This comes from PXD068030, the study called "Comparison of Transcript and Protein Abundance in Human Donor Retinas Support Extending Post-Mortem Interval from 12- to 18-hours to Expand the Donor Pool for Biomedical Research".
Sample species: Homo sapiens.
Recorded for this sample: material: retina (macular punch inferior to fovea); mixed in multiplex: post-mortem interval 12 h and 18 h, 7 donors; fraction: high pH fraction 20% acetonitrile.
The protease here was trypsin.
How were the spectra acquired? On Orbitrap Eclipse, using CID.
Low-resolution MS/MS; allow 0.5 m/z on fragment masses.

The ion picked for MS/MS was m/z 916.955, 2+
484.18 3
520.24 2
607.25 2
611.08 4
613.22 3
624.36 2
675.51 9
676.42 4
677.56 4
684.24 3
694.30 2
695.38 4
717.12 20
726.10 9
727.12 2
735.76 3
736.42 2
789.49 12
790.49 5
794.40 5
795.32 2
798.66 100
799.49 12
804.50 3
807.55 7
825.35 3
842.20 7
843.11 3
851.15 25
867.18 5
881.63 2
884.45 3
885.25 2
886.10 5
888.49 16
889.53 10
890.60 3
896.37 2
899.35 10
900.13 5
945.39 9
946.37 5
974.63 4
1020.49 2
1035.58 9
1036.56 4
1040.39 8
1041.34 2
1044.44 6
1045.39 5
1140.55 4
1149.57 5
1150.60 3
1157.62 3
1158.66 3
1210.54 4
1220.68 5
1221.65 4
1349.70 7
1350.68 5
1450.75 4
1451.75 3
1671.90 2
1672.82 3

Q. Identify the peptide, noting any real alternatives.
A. [+304.2071]-EQNIVFNAETYSN (confident)

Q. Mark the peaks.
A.
  484.18 y4
  613.22 y5
  684.24 y6
  945.39 y8
  1044.44 y9
  1157.62 y10
  789.49 b4
  888.49 b5
  1035.58 b6
  1149.57 b7
  1220.68 b8
  1349.70 b9
  1450.75 b10
  1140.55 y10-NH3
  1672.82 a12
  790.49 b4 M+1
  889.53 b5 M+1
  946.37 y8 M+1
  1036.56 b6 M+1
  1045.39 y9 M+1
  1150.60 b7 M+1
  1221.65 b8 M+1
  1350.68 b9 M+1
  1451.75 b10 M+1

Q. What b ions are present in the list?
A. b4, b5, b6, b7, b8, b9 and b10.

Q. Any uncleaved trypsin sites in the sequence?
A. Zero missed sites.